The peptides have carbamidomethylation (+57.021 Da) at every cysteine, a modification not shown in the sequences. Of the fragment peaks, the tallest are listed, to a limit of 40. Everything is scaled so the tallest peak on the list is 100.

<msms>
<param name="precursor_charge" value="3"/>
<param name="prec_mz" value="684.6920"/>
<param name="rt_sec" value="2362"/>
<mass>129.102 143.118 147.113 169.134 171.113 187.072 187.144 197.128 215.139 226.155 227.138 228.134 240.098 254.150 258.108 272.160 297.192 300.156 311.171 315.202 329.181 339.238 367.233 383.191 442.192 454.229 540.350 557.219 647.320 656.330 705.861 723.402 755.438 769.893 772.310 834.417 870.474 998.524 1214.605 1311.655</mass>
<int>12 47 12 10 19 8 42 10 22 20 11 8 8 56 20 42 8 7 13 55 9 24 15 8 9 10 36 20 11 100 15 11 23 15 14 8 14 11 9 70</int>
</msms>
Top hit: GLTLEGAVPSEQDSQPKPAK
Estimated confidence: 99%
Runners-up: nothing close
Molecular formula: C88H146N24O32
Calculated monoisotopic mass: 2051.0535 Da
Error: +0.3 ppm
Cleavages seen: 13 of 19
From protein: LIM/homeobox protein Lhx6 (LHX6, Q9UPM6)
Location: 201-220
Neutral mass: 2051.054 Da
Explained peaks: 129.102 (y1-H2O), 143.118 (a2), 147.113 (y1), 169.134 (int. VP-CO), 171.113 (b2), 187.072 (int. EG), 187.144 (int. LT-CO), 197.128 (int. VP), 215.139 (int. LT), 226.155 (int. PK), 228.134 (int. GAV), 240.098 (int. EQ-H2O), 254.150 (b3-H2O), 258.108 (int. EQ), 272.160 (b3), 297.192 (y3-H2O), 300.156 (int. LEG), 315.202 (y3), 367.233 (b4-H2O), 442.192 (int. PSEQ), 540.350 (y5), 557.219 (int. PSEQD), 647.320 (y12-H2O++), 656.330 (y12++), 705.861 (y13++), 723.402 (b8-H2O), 755.438 (y7), 769.893 (y15++), 834.417 (y16++), 870.474 (y8), 998.524 (y9), 1214.605 (y11), 1311.655 (y12)

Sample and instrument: Sample: Homo sapiens. Fragmentation by HCD.